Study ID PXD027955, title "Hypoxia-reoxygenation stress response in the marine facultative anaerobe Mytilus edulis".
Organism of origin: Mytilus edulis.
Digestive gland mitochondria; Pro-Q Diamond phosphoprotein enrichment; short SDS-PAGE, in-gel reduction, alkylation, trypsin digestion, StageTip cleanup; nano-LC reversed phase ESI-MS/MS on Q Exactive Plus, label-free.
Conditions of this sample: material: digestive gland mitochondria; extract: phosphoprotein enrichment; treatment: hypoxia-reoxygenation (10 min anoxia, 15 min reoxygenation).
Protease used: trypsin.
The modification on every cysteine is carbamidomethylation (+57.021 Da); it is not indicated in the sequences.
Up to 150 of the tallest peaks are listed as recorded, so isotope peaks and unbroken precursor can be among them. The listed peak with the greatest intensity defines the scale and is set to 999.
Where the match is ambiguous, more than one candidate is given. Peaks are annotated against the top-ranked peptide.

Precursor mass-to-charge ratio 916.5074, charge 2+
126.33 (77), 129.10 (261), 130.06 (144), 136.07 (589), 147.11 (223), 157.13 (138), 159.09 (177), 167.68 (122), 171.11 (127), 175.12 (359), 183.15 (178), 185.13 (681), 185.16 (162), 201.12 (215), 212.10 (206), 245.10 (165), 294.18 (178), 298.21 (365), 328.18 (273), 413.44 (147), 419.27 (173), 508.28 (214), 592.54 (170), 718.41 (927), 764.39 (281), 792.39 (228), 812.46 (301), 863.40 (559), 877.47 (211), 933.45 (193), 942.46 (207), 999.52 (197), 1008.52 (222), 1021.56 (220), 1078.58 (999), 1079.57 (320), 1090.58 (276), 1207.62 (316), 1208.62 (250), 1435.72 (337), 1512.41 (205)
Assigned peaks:
- y1 +K, 147.11
- y4 +DFV, 508.28
- y6 +PI, 718.41
- y9 +TTT, 1021.56
- y10 +G, 1078.58
- y11 +E, 1207.62
- y13 +DI, 1435.72
- b2 +AL, 185.13
- b3 +I, 298.21
- y1-H2O, 129.10
- a2, 157.13
- internal IVD, 328.18
- y11 M+1, 1208.62
Sequences that fit:
* ALIVDIEGTTTPIDFVK, confident
Chemical formula: C84H138N18O27
Theoretical neutral mass: 1830.9979 Da
Precursor error: +1.3 ppm
Matched intensity: 45%
Precursor neutral mass: 1831.000 Da